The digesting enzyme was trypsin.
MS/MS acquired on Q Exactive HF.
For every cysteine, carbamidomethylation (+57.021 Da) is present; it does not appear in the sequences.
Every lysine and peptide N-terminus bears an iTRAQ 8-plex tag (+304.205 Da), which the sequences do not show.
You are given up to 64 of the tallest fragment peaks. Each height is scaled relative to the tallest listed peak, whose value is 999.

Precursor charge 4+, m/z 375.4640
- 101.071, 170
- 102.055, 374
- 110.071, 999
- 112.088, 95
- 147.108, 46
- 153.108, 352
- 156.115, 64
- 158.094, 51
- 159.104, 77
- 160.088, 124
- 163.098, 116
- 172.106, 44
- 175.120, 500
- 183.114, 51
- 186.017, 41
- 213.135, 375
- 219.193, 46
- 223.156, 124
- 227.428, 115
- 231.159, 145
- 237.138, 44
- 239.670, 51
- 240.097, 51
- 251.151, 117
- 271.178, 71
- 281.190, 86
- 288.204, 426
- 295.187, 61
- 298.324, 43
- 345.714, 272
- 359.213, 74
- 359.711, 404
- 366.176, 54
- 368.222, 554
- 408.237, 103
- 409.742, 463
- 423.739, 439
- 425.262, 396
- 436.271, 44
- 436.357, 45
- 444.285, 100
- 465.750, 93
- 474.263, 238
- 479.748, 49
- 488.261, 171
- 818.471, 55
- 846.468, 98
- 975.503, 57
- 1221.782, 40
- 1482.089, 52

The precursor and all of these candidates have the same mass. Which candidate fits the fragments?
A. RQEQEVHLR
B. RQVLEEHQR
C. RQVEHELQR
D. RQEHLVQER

Candidate A. Matched b and y ions per candidate: 11 for A, 3 for B, 3 for C and 4 for D.

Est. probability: 99%
Fragment matches: 110.07: imm. H; 175.12: y1; 423.74: b4^2; 288.20: y2; 359.71: b3^2; 425.26: y3; 213.14: y3^2; 102.06: imm. E; 488.26: b5^2; 101.07: imm. Q; 231.16: b1^2; 223.16: internal-HL-28; 251.15: internal-HL; 408.24: y3-17; 846.47: b4; 112.09: imm. R-17; 271.18: y2-17; 295.19: b2^2; 975.50: b5; 818.47: a4; 366.18: internal-EVH; 158.09: y1-17; 479.75: b5-17^2